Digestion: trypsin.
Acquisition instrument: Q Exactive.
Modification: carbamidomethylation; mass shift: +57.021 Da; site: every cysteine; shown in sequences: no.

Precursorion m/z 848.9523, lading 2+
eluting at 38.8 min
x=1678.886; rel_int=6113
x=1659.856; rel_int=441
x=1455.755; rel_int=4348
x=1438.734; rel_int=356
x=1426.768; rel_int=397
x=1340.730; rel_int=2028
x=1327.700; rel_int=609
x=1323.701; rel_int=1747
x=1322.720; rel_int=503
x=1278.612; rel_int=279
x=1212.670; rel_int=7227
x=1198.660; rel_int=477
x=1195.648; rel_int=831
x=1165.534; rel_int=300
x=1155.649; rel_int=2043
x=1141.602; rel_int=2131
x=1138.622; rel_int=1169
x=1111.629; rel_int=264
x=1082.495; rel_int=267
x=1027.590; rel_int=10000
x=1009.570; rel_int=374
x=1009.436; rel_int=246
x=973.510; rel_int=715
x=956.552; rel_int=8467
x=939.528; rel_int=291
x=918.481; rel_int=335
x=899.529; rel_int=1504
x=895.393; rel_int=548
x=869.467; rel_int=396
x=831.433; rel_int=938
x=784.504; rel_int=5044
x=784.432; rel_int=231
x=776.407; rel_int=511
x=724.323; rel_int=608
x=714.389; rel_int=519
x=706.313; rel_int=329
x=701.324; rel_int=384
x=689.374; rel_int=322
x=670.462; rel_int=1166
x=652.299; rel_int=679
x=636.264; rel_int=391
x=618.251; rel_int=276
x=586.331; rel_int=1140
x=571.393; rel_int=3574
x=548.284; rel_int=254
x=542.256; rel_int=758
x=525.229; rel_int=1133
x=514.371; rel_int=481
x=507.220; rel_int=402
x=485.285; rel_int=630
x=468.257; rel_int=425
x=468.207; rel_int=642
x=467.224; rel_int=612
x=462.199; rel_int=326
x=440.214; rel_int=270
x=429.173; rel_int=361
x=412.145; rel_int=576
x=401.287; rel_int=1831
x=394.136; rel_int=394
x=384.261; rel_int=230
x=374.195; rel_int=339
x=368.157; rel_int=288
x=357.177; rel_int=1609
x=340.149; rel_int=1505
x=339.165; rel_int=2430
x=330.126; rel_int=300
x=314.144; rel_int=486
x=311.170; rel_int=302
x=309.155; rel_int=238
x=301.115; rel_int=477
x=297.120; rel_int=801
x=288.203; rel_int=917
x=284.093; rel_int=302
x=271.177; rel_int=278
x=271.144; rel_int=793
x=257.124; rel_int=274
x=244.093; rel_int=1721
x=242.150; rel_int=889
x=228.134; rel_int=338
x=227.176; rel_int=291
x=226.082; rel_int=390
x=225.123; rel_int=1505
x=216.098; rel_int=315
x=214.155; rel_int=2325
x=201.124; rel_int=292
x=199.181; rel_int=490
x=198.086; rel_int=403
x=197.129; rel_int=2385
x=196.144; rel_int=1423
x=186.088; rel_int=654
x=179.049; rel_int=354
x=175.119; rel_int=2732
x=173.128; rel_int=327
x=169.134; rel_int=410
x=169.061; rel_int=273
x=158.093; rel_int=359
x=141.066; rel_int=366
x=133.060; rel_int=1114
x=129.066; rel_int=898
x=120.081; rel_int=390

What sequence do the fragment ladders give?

The precursor's neutral mass is 1695.890 Da, given m/z 848.9523 and charge 2+.

y series, C-terminal residue first, counted from water plus a proton (19.018):
y1 175.119: +156.101 = R
y2 288.203: +113.084 = L/I
y3 401.287: +113.084 = L/I
y4 514.371: +113.084 = L/I
y5 571.393: +57.022 = G
y6 670.462: +99.069 = V
y7 784.504: +114.042 = N
y8 899.529: +115.025 = D
y9 956.552: +57.023 = G
y10 1027.590: +71.038 = A
y11 1155.649: +128.059 = Q
y12 1212.670: +57.021 = G
y13 1340.730: +128.060 = Q
y14 1455.755: +115.025 = D
Interval from the last y ion to the full peptide (MH+): 241.14 = tentatively L/I + Q, order unknown

Start at 1.007 (a proton) and follow the b series from the N-terminus:
b2 242.150: +241.143 = tentatively L/I + Q, order unknown
b3 357.177: +115.027 = D
b5 542.256: +185.079 = tentatively A + N, or G + Q, order unknown

What the steps support is [241.143]DQGQAGDNVGLLLR; they leave the rest open. Read L as L or I.

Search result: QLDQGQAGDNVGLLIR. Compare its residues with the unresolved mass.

QL accounts for the 241.143 gap (calc. 241.143).
Its calculated mass is 1695.890 Da, and the precursor gives 1695.890.

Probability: 99%
Interpreted peaks: y1+ +R (175.119); y2+ +I (288.203); y3+ +L (401.287); y4+ +L (514.371); y5+ +G (571.393); y6+ +V (670.462); y7+ +N (784.504); y8+ +D (899.529); y9+ +G (956.552); y10+ +A (1027.590); y11+ +Q (1155.649); y12+ +G (1212.670); y13+ +Q (1340.730); y14+ +D (1455.755); b2+ +QL (242.150); b3+ +D (357.177); b5+ +QG (542.256); y1-NH3+ (158.093); y2-NH3+ (271.177); y3-NH3+ (384.261); y9-NH3+ (939.528); y10-H2O+ (1009.570); y11-NH3+ (1138.622); y12-NH3+ (1195.648); y13-H2O+ (1322.720); y13-NH3+ (1323.701); y14-NH3+ (1438.734); y15-NH3++ (776.407); b2-NH3+ (225.123); b3-H2O+ (339.165); b3-NH3+ (340.149); b4-H2O+ (467.224); b4-NH3+ (468.207); b5-NH3+ (525.229); b6-H2O+ (652.299); b7-NH3+ (724.323); b9-H2O+ (895.393); b10-H2O+ (1009.436); b12-H2O+ (1165.534); b13-H2O+ (1278.612); a2+ (214.155); internal AG (129.066); internal QG (186.088); internal LL-CO (199.181); internal DQ-CO (216.098); internal LL (227.176); internal DQ (244.093); internal GQA (257.124); internal DQG (301.115); internal QGQ (314.144); internal DQGQ (429.173)